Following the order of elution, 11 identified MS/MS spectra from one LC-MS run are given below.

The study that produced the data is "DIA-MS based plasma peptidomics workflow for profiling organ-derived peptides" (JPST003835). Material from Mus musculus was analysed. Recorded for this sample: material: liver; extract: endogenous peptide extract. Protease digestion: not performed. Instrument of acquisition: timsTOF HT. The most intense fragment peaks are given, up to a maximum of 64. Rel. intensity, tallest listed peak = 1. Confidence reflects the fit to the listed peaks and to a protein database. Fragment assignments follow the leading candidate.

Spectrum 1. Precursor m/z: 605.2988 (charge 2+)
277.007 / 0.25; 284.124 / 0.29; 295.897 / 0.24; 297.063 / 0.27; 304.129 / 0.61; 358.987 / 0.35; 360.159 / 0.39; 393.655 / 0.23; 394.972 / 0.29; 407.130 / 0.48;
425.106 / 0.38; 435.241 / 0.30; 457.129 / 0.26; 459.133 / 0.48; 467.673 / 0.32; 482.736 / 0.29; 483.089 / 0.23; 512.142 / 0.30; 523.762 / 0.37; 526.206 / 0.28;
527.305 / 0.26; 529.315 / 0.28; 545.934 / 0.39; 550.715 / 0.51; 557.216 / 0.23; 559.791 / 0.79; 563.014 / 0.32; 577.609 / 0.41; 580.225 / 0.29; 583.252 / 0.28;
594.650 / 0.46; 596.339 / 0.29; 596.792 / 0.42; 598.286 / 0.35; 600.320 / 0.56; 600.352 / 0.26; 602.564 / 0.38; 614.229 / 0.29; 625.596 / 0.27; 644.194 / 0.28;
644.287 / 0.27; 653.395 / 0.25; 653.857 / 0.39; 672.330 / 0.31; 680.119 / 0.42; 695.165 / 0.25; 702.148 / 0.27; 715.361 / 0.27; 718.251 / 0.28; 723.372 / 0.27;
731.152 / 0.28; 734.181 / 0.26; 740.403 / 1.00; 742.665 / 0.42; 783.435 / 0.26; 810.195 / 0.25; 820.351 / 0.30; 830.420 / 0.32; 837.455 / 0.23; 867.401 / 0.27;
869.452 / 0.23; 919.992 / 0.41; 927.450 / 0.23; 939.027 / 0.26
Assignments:
- y7, 740.403
- y8, 869.452
- b6, 557.216
- b9, 867.401
- b10(2+), 482.736
- y7-NH3, 723.372
- p-NH3(2+), 596.792
Candidate: GPADESGPRPVQ
Reliability: probable, 90%

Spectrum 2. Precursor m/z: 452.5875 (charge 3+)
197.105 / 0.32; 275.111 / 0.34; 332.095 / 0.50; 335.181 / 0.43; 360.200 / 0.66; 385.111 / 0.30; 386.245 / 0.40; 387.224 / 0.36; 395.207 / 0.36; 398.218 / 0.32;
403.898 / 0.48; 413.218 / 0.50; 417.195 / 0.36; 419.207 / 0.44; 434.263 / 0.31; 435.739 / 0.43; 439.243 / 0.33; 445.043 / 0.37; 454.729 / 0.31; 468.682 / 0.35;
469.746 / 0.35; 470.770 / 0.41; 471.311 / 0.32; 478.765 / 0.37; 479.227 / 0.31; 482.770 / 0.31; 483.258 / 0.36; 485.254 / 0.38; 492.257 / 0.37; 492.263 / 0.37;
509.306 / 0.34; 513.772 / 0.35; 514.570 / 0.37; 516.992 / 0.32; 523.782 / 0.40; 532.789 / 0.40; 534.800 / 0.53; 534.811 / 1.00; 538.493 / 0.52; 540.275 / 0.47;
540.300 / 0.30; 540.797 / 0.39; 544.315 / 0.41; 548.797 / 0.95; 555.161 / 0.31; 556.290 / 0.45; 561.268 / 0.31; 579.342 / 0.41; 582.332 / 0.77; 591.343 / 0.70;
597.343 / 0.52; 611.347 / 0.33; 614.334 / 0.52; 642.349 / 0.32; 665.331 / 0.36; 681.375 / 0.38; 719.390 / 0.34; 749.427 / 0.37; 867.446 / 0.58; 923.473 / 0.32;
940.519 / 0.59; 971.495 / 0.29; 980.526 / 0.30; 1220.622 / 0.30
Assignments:
- y5, 597.343
- y9, 940.519
- y9(2+), 470.770
- y11(2+), 614.334
- b9(2+), 492.257
- b10(2+), 548.797
- b3-H2O, 398.218
- b9-H2O(2+), 483.258
- b10-NH3(2+), 540.275
Candidate: KTWAGSKSHLLQ
Reliability: probable, 90%

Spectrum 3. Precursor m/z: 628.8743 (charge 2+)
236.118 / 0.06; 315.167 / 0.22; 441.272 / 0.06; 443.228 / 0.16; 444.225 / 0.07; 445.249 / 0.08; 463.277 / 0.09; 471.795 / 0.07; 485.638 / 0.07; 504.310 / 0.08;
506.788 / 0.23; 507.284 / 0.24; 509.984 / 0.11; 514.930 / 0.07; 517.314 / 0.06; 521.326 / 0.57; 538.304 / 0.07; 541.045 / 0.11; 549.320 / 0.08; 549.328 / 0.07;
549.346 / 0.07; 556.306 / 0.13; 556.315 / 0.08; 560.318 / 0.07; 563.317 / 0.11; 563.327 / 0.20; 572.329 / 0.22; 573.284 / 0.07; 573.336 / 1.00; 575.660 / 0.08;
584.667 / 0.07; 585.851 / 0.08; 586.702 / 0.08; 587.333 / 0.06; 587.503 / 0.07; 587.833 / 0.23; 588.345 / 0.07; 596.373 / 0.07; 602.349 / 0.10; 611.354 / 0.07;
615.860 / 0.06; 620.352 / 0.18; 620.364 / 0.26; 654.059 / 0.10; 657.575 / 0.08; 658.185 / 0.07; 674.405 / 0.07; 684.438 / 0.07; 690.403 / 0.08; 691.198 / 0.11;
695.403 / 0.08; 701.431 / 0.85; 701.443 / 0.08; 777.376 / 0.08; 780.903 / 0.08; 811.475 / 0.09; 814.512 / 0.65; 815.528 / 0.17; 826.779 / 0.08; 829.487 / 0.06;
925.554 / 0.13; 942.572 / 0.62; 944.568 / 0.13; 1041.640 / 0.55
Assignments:
- y5, 573.336
- y6, 701.431
- y7, 814.512
- y8, 942.572
- y8(2+), 471.795
- y9, 1041.640
- y9(2+), 521.326
- b3, 315.167
- b4, 443.228
- b5, 556.306
- b9(2+), 506.788
- b10(2+), 563.327
- y8-NH3, 925.554
- y8-NH3(2+), 463.277
- b5-H2O, 538.304
- p-NH3(2+), 620.352
- b9(2+) iso1, 507.284
Candidate: SQVQLKGRDLL
Reliability: secure, 99%

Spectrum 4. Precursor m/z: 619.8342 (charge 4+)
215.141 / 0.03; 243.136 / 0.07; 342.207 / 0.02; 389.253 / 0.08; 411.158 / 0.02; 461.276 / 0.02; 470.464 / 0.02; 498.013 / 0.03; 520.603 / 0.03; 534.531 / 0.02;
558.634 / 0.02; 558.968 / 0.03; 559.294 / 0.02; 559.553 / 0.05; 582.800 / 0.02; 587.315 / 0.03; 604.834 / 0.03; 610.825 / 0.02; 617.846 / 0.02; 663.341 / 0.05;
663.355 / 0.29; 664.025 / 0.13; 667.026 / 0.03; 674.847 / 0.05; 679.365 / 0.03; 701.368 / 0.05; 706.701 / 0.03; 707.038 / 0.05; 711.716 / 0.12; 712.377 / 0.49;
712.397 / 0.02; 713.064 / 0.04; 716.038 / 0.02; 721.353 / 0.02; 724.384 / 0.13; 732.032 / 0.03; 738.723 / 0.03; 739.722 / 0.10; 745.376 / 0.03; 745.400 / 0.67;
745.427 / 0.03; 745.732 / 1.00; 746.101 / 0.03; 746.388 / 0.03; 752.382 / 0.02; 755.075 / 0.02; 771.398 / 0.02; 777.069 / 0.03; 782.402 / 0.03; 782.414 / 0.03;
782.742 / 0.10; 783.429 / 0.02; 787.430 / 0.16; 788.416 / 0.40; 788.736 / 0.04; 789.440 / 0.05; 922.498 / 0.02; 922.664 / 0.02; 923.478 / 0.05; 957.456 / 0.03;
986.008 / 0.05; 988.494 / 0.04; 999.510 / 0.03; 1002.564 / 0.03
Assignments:
- y3, 389.253
- y7, 787.430
- y9, 999.510
- y14(3+), 558.634
- y17(3+), 663.355
- y18(3+), 712.377
- y18(4+), 534.531
- y19(3+), 745.400
- y20(3+), 788.416
- b2, 243.136
- b3, 342.207
- y17-NH3(2+), 986.008
- a2, 215.141
- y14(3+) iso1, 558.968
- y19(3+) iso1, 745.732
Candidate: LEVFQVSHPRRQPDTPAELRT
Reliability: probable, 90%

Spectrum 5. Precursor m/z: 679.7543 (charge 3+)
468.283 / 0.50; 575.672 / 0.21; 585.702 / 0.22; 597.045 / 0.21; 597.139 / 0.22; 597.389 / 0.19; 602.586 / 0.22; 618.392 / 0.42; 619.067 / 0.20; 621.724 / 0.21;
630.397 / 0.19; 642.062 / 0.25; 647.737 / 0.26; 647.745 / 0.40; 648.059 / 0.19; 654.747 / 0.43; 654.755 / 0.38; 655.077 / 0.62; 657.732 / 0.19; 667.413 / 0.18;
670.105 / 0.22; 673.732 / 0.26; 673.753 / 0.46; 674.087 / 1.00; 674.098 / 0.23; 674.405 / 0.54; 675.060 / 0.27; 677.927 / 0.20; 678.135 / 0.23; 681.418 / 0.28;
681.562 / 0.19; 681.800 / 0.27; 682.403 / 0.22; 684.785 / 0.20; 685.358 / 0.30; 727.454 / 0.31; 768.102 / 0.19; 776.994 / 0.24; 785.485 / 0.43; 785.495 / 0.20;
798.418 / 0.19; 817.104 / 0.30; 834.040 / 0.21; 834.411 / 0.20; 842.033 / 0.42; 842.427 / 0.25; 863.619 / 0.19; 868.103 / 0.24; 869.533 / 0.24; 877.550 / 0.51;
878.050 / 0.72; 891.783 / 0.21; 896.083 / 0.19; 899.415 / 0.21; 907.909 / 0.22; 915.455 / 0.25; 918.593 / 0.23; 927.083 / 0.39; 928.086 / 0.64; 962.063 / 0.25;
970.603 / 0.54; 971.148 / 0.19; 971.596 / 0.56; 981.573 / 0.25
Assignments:
- y12(2+), 677.927
- y14(2+), 785.485
- y15(2+), 842.033
- y16(2+), 877.550
- y17(2+), 927.083
- y17(3+), 618.392
- y18(2+), 970.603
- b5, 468.283
- p-H2O(3+), 673.753
- p-H2O(3+) iso1, 674.087
- y16(2+) iso1, 878.050
Candidate: PSVALKSPRLRRVFVVGVG
Reliability: probable, 90%

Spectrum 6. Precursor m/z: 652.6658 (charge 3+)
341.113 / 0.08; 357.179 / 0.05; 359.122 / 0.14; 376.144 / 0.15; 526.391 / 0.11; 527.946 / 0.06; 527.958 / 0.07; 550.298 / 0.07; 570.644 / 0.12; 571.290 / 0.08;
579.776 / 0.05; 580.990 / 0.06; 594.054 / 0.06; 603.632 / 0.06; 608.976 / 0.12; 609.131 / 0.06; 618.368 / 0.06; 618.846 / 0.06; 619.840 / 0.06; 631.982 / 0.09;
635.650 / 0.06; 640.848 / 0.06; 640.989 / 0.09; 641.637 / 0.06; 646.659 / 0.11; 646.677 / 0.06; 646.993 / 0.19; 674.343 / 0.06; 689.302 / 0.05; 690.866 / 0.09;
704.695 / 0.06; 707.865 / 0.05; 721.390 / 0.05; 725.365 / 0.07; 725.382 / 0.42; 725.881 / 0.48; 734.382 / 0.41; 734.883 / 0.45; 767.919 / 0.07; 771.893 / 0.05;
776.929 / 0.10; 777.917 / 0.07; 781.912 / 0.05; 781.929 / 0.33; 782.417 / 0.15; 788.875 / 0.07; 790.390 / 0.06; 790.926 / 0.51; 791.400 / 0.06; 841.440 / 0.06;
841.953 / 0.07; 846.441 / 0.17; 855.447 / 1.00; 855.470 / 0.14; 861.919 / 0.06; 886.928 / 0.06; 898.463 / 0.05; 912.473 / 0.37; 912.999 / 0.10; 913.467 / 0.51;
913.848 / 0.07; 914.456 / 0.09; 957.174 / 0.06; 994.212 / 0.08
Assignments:
- y3, 376.144
- b11(2+), 618.846
- b13(2+), 690.866
- b14(2+), 734.382
- b15(2+), 790.926
- b16(2+), 855.447
- b17(2+), 912.473
- y3-NH3, 359.122
- y15-NH3(2+), 788.875
- y16-H2O(2+), 861.919
- b14-H2O(2+), 725.382
- b14-NH3(2+), 725.881
- b15-H2O(2+), 781.912
- b15-NH3(2+), 782.417
- b16-H2O(2+), 846.441
- p-H2O(3+), 646.659
- p-NH3(3+), 646.993
- int. LEN, 357.179
- b14(2+) iso1, 734.883
Candidate: SKFGIRTPFTTSGSLENN
Reliability: probable, 90%

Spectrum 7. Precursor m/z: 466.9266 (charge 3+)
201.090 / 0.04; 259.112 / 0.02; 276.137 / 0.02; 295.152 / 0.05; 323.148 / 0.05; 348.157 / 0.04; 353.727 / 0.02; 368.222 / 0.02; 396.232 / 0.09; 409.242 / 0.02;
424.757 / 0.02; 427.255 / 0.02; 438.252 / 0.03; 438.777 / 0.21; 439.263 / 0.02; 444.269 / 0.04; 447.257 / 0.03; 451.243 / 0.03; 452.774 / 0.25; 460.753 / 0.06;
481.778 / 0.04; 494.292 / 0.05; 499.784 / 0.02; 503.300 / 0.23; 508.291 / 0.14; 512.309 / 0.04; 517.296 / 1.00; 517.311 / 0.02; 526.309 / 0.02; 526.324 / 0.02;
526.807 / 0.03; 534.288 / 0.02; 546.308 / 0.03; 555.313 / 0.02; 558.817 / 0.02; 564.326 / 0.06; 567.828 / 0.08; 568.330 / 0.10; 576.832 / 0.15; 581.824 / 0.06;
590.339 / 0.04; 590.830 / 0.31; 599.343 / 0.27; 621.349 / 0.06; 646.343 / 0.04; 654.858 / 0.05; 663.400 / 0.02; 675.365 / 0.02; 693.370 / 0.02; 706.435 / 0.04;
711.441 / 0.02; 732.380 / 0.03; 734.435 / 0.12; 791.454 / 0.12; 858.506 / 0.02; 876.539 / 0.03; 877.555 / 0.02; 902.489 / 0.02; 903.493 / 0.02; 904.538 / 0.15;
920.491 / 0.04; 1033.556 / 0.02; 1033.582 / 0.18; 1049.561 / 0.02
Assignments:
- y10, 1049.561
- b8, 791.454
- b8(2+), 396.232
- b9, 904.538
- b9(2+), 452.774
- b10, 1033.582
- b10(2+), 517.296
- b10-H2O(2+), 508.291
- a9, 876.539
Candidate: VHLGSPSLLEALY
Reliability: probable, 90%

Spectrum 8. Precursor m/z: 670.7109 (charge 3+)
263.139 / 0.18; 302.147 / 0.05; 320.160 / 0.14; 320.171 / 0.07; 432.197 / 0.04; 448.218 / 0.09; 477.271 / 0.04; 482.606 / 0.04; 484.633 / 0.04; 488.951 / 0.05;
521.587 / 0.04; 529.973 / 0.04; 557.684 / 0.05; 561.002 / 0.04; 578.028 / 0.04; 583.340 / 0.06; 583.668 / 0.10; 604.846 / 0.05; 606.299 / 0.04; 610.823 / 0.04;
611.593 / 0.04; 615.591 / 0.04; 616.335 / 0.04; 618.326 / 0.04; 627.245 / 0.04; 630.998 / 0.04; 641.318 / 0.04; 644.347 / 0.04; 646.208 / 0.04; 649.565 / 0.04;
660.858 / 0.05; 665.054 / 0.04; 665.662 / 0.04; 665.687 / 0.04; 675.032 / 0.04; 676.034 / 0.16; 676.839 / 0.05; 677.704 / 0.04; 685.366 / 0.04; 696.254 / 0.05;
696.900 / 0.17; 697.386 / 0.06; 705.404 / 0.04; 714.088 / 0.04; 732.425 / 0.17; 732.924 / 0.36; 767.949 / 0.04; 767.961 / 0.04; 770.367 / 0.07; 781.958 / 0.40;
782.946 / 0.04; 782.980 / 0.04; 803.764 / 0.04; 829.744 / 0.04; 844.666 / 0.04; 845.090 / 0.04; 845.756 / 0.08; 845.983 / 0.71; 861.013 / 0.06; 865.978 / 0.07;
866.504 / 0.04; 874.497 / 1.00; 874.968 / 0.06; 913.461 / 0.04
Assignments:
- y2, 263.139
- y3, 320.160
- y4, 448.218
- y6, 618.326
- b11(2+), 604.846
- b13(2+), 696.900
- b14(2+), 732.425
- b15(2+), 781.958
- b16(2+), 845.983
- b17(2+), 874.497
- y9-H2O, 913.461
- b17-NH3(2+), 865.978
Candidate: ALPRGSRVEIEAIAVQGPF
Reliability: probable, 90%

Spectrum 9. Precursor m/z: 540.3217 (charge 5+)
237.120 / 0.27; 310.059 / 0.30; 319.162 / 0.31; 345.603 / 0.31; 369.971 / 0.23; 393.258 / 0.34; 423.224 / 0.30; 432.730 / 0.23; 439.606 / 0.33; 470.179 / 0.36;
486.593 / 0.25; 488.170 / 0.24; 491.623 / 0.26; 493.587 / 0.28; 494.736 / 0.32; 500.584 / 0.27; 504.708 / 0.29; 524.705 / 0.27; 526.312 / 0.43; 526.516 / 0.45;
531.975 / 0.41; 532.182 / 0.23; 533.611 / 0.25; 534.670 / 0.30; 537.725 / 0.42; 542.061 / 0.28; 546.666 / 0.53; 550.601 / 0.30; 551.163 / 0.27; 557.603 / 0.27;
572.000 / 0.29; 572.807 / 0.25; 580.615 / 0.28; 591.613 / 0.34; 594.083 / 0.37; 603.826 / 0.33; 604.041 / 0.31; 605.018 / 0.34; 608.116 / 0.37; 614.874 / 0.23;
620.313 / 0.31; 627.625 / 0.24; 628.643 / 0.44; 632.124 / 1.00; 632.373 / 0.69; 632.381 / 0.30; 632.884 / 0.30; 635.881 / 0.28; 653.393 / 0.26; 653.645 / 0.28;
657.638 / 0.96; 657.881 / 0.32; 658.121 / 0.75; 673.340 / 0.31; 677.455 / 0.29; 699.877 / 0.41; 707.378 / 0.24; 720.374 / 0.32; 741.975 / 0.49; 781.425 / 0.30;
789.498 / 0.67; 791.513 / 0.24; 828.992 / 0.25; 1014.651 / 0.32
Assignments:
- y6, 789.498
- y8, 1014.651
- y11(2+), 677.455
- y12(2+), 741.975
- y13(2+), 791.513
- b8(2+), 494.736
- b12(3+), 486.593
- b12-H2O(2+), 720.374
Candidate: ATYHRLMDKVELLLPKKLRPLY
Reliability: probable, 90%

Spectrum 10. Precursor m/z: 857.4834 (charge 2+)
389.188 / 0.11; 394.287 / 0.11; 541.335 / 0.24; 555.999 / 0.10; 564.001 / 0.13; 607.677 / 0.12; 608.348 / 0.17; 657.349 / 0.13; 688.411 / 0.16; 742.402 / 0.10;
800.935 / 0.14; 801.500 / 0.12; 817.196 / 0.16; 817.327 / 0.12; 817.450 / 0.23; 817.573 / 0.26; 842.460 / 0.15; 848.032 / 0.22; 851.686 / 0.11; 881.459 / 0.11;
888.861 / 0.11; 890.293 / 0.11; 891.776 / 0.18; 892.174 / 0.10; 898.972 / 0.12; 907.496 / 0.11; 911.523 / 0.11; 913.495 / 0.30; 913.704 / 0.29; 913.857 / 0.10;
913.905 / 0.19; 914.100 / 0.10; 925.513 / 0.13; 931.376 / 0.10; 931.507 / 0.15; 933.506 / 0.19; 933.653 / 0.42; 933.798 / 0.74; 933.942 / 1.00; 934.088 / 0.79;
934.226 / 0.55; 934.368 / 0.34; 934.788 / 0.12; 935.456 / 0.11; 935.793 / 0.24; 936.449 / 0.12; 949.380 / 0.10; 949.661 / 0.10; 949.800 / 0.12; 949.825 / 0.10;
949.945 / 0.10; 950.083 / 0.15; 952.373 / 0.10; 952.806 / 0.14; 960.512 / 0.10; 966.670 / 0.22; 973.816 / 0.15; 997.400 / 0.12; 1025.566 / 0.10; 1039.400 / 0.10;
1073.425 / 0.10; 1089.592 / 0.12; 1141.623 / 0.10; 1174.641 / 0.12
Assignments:
- y6, 688.411
- y7, 801.500
- y14(2+), 800.935
- b5, 541.335
- b8, 913.495
- b4-H2O, 394.287
Candidate: IGKLEGWELFPTPKV
Reliability: probable, 90%

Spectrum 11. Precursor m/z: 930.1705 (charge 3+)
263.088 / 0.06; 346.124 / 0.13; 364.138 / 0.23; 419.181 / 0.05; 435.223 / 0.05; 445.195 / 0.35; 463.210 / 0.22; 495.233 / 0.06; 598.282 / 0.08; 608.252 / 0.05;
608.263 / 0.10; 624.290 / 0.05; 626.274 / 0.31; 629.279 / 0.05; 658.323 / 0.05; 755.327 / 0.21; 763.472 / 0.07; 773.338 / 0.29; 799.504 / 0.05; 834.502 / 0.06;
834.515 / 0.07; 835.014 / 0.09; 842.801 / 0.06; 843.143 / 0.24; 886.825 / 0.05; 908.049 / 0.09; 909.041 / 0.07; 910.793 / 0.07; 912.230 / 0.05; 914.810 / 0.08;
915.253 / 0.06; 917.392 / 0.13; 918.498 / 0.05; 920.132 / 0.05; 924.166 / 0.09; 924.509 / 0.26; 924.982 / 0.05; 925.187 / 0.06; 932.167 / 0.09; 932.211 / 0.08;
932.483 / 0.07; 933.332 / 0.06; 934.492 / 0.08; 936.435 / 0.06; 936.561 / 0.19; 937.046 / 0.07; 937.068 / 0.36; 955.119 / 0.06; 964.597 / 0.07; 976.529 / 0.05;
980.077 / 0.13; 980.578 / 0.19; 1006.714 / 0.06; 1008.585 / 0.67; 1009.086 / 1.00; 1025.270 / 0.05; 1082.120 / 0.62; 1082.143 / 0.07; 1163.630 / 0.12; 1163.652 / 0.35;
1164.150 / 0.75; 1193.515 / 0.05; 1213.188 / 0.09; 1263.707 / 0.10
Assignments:
- y12(2+), 763.472
- y14(2+), 834.515
- y15(2+), 908.049
- y16(2+), 936.561
- y17(2+), 980.077
- y18(2+), 1008.585
- y19(2+), 1082.120
- y20(2+), 1163.652
- y21(2+), 1213.188
- y22(2+), 1263.707
- b2, 263.088
- b3, 364.138
- b4, 463.210
- b5, 626.274
- b6, 773.338
- b8, 917.392
- b3-H2O, 346.124
- b4-H2O, 445.195
- b5-H2O, 608.252
- b6-H2O, 755.327
- p-H2O(3+), 924.166
- int. MTVY, 495.233
- y14(2+) iso1, 835.014
- y16(2+) iso1, 937.068
- y17(2+) iso1, 980.578
- y18(2+) iso1, 1009.086
- y20(2+) iso1, 1164.150
Candidate: MMTVYFGSGFAAPFFIVRHQLLKK
Reliability: probable, 90%